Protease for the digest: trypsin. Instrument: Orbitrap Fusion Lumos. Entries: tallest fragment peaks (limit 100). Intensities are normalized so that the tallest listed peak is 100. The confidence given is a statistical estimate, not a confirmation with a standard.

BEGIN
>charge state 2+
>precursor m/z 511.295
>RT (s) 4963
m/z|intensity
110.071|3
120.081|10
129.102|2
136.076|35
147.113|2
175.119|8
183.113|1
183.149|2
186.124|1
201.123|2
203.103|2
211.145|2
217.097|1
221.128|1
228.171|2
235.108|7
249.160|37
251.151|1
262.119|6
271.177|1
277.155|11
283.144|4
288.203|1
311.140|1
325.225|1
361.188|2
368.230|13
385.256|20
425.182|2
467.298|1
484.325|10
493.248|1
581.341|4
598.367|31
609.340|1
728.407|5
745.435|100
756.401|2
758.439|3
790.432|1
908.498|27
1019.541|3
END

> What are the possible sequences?
LYFNVPLR
ID confidence: 99%

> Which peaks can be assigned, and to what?
175.119 → y1
288.203 → y2
385.256 → y3
484.325 → y4
598.367 → y5
745.435 → y6
908.498 → y7
277.155 → b2
271.177 → y2-NH3
368.230 → y3-NH3
467.298 → y4-NH3
581.341 → y5-NH3
728.407 → y6-NH3
249.160 → a2
183.149 → int. PL-CO
211.145 → int. PL
262.119 → int. FN
283.144 → int. YF-CO
311.140 → int. YF
361.188 → int. FNV
425.182 → int. YFN
120.081 → imm F
136.076 → imm Y

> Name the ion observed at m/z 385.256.
The identity of the m/z 385.256 peak is y3: the last 3 residues (PLR), charge 1+.

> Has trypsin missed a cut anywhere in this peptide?
None were missed.

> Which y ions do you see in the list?
y1, y2, y3, y4, y5, y6 and y7.